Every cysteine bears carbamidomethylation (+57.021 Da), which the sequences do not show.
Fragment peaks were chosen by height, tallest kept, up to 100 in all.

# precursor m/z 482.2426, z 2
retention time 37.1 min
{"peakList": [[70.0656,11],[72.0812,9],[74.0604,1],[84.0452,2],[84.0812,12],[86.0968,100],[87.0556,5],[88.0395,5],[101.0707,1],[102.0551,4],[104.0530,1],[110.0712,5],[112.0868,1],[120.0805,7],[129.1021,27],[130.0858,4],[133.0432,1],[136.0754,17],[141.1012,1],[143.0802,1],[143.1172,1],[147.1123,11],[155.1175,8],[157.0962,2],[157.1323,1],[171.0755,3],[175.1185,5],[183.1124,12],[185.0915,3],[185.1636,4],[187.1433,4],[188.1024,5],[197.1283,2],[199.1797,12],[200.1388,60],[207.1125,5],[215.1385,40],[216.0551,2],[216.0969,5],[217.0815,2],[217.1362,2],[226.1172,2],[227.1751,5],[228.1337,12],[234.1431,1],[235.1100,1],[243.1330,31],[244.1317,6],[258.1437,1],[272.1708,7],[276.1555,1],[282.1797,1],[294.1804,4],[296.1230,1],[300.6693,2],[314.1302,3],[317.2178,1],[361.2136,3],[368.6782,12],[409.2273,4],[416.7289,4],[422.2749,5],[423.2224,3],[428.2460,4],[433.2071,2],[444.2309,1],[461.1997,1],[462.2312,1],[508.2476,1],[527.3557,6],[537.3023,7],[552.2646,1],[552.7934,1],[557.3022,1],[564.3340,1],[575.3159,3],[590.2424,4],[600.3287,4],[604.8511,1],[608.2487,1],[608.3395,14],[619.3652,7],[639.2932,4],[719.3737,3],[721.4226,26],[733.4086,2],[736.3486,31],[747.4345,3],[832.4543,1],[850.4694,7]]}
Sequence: NLPSEFEK
Confidence: 99%
Next best: n/a
Mods: none
Elemental formula: C43H66N10O15
Theoretical neutral mass: 962.4709 Da
Mass error: -0.3 ppm
Bond coverage: 6 of 7
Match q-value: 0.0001
Organism: Nasonia vitripennis
Precursor neutral mass: 962.471 Da
Residues whose order the peaks leave open: N1-L2
Peaks accounted for:
147.1123	y(1)
276.1555	y(2)
423.2224	y(3)
552.2646	y(4)
639.2932	y(5)
736.3486	y(6)
368.6782	y(6)++
228.1337	b(2)
129.1021	y(1)-H2O
130.0858	y(1)-NH3
258.1437	y(2)-H2O
87.0556	a(1)
200.1388	a(2)
157.0962	PS-CO internal
185.0915	PS internal
217.0815	SE internal
461.1997	PSEF internal
590.2424	PSEFE internal
70.0656	imm. P
84.0452	imm. E-H2O
84.0812	imm. K-NH3
86.0968	imm. L/I
102.0551	imm. E
120.0805	imm. F
Probably co-isolated: LEIADKFK, charge 2, m/z 482.28; its peaks: b(2) 243.1330, y(2) 294.1804, y(3) 422.2749, y(4) 537.3023, y(5) 608.3395, y(6) 721.4226, y(7) 850.4694

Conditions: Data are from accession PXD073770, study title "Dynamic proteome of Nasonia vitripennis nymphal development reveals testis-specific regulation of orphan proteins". Source species: Nasonia vitripennis. The proteins underwent trypsin digestion. Acquired on Q Exactive HF.